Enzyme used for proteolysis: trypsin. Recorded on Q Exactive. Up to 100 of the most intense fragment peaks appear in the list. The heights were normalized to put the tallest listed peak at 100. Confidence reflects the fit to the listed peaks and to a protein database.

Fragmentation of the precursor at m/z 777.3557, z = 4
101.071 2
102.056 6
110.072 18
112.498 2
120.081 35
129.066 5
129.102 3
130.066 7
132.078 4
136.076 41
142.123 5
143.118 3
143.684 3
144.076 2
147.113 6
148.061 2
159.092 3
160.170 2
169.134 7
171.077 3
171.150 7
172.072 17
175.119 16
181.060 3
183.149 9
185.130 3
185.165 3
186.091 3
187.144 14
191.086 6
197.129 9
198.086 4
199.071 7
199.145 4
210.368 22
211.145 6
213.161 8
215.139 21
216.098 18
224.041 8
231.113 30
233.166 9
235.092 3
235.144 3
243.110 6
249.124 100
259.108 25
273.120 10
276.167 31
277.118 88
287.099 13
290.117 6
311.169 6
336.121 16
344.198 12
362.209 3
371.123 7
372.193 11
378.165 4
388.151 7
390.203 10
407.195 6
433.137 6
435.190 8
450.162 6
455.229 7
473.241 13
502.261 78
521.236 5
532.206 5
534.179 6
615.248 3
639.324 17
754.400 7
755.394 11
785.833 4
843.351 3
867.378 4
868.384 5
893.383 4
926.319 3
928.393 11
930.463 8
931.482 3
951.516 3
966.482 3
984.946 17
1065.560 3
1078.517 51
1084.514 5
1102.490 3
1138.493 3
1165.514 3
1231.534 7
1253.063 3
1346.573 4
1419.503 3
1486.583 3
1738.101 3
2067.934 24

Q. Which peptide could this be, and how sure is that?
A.
#1 EFITNGDYVVLAVDSHDEGDQYHPETR 0.99

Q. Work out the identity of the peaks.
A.
  175.119 y(1)
  276.167 y(2)
  502.261 y(4)
  639.324 y(5)
  1102.490 y(9)
  1231.534 y(10)
  1346.573 y(11)
  785.833 y(13)++
  843.351 y(14)++
  928.393 y(16)++
  984.946 y(17)++
  2067.934 y(18)
  277.118 b(2)
  390.203 b(3)
  259.108 b(2)-H2O
  372.193 b(3)-H2O
  473.241 b(4)-H2O
  102.056 a(1)
  249.124 a(2)
  362.209 a(3)
  144.076 internal-NG-CO
  171.150 internal-VV-CO
  172.072 internal-NG
  185.130 internal-LA
  185.165 internal-VL-CO
  187.144 internal-IT-CO
  197.129 internal-IT-H2O
  198.086 internal-TN-H2O
  199.145 internal-VV
  213.161 internal-VL
  215.139 internal-IT
  216.098 internal-TN
  273.120 internal-TNG
  287.099 internal-NGD
  336.121 internal-GDY
  378.165 internal-DYV
  435.190 internal-GDYV
  450.162 internal-NGDY
  101.071 imm(Q)
  110.072 imm(H)
  120.081 imm(F)
  136.076 imm(Y)

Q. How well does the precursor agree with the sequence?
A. A theoretical m/z of 777.3561 puts the error at -0.5 ppm.